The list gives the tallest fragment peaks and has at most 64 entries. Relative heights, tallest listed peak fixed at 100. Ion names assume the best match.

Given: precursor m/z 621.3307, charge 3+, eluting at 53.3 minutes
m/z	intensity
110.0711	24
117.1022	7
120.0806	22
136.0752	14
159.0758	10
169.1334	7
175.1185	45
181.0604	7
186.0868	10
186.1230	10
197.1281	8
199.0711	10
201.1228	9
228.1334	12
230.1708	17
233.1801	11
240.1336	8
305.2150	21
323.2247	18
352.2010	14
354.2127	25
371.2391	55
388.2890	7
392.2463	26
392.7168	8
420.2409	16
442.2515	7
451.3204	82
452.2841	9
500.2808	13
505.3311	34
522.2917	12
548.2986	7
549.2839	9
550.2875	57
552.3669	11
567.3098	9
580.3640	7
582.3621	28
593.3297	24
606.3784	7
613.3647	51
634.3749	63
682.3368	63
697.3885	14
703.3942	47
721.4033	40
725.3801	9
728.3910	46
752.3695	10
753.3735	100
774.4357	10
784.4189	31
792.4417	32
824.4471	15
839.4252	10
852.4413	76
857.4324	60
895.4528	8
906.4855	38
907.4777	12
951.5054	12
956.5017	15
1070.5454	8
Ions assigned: 175.1185 is y1; 371.2391 is y3; 186.1230 is y3^2; 500.2808 is y4; 613.3647 is y5; 728.3910 is y6; 857.4324 is y7; 956.5017 is y8; 1070.5454 is y9; 392.2463 is b1; 505.3311 is b2; 634.3749 is b3; 721.4033 is b4; 792.4417 is b5; 906.4855 is b6; 354.2127 is y3-NH3; 839.4252 is y7-H2O; 703.3942 is b4-H2O; 774.4357 is b5-H2O; 606.3784 is a3; 159.0758 is internal-SA; 169.1334 is internal-PV-CO; 186.0868 is internal-AN; 197.1281 is internal-PV; 305.2150 is tag ion
Match: (tmtpro)-SLESANVEDLEPVR
How sure: 99%
Also possible: none found
Elemental formula: C73[13C]7H133N19[15N]2O29
Calculated mass: 1860.9754 Da
Precursor error: -2.7 ppm
Explained intensity: 46%
Backbone bonds with an ion: 12 of 13
Taxon: Homo sapiens
Precursor neutral mass: 1860.970 Da
Cleavage: one end was not made by the enzyme

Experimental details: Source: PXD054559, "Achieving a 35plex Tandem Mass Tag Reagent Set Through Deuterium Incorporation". Organism: Homo sapiens. Conditions of this sample: material: cells. enzyme=trypsin. Dissociation method: HCD.